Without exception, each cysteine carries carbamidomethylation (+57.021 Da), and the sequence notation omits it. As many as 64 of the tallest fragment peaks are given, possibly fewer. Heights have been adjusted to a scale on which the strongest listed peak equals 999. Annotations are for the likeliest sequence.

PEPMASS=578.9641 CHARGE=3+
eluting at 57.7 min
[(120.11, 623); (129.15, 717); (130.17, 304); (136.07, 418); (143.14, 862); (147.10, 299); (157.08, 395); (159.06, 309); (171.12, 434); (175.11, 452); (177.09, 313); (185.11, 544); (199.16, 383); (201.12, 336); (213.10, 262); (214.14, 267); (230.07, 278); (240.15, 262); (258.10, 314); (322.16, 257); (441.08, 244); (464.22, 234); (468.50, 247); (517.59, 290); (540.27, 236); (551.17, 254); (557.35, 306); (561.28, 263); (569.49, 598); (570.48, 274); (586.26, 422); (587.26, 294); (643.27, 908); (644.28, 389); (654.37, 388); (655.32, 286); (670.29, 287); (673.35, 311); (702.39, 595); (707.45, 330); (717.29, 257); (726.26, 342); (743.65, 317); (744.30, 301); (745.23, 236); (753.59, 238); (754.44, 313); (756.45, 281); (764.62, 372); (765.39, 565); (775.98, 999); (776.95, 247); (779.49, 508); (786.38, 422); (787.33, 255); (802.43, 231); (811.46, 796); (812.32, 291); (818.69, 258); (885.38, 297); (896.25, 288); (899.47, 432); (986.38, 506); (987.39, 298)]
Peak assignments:
* 175.11 = y1
* 643.27 = y5
* 322.16 = y5++
* 702.39 = y11++
* 775.98 = y12++
* 517.59 = y12+++
* 811.46 = y13++
* 185.11 = b2
* 802.43 = y13-H2O++
* 157.08 = a2 or y1-H2O
* 120.11 = imm(F)
* 644.28 = y5 13C
Possible sequences:
#1 IAFM(ox)QDELKPLEER - 0.90
Modified residues: oxidation on M4 | Bonds covered: 5 of 13 | From protein: Tropomyosin (A0A913XTS2) | Location: 183-196 | Measured neutral mass: 1733.870 Da | Order not fixed by the main ion series: M4-K9, P10-E13

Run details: Sampled organism(s): Exaiptasia diaphana. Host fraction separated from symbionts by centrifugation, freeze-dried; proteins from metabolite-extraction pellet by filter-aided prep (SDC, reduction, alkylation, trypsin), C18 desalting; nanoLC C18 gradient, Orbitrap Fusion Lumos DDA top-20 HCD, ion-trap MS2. Recorded for this sample: material: host tissue fraction (symbionts removed). Digested with trypsin. Which instrument and fragmentation? Orbitrap Fusion Lumos and HCD. Expect fragment mass errors of up to 0.5 m/z.